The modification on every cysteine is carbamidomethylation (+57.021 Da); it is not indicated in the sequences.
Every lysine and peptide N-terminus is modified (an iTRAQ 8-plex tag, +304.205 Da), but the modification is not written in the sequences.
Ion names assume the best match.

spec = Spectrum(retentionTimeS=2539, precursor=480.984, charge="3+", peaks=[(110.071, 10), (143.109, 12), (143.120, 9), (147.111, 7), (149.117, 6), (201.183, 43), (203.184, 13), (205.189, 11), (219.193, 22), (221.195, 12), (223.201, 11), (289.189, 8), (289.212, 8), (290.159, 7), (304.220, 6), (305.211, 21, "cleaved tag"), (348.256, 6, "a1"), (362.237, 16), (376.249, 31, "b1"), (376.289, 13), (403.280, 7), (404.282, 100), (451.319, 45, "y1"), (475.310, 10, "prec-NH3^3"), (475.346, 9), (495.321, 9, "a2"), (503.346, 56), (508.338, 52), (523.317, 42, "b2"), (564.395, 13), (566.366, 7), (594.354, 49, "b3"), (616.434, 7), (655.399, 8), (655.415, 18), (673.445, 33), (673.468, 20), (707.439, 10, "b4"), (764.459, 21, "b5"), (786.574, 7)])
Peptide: AFALGILK (0.99)
Elemental formula: C55[13C]14H117N15[15N]2O15
Share of listed intensity explained: 31%
Bond coverage: 6 of 7
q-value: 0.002
From protein: N-alpha-acetyltransferase 35, NatC auxiliary subunit (NAA35, A0ABI7WM28)
Measured neutral mass: 1439.930 Da
Residues the ladder does not order: none

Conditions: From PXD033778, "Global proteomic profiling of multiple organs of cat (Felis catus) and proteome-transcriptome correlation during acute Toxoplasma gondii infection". organism=Felis catus. Recorded for this sample: time: 7 days post-infection. Digest: trypsin. Measurements were performed with TripleTOF 5600 as the instrument.